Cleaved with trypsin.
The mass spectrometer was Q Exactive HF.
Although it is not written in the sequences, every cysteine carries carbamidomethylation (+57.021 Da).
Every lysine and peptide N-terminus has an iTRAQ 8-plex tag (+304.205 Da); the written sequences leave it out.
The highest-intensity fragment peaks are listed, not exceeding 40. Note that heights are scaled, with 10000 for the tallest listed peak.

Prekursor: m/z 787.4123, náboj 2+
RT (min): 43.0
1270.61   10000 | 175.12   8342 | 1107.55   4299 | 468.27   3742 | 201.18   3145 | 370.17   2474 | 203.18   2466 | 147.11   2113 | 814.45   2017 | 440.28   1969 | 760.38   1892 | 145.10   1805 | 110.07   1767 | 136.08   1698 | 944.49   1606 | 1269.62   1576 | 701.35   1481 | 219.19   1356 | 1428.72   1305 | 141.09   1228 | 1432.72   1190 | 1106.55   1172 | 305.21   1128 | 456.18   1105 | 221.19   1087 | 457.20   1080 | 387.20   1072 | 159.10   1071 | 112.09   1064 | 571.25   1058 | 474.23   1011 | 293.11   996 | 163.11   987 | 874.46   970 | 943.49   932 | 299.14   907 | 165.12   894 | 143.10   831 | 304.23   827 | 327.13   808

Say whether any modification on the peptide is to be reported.
No modification to report.

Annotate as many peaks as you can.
{"175.12": "y1 +R", "387.20": "y3 +PD", "474.23": "y4 +S", "701.35": "y6 +LN", "814.45": "y7 +I", "943.49": "y8 +E", "1106.55": "y9 +Y", "468.27": "b1 +Y", "760.38": "b3 +YE", "370.17": "y3-NH3", "571.25": "y5-NH3", "440.28": "a1", "112.09": "immonium R-NH3", "136.08": "immonium Y"}

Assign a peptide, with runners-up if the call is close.
YYEILNSPDR, probability 99%

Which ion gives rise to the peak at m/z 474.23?
You are looking at y4 at m/z 474.23, which corresponds to the last 4 residues (SPDR), charge 1+.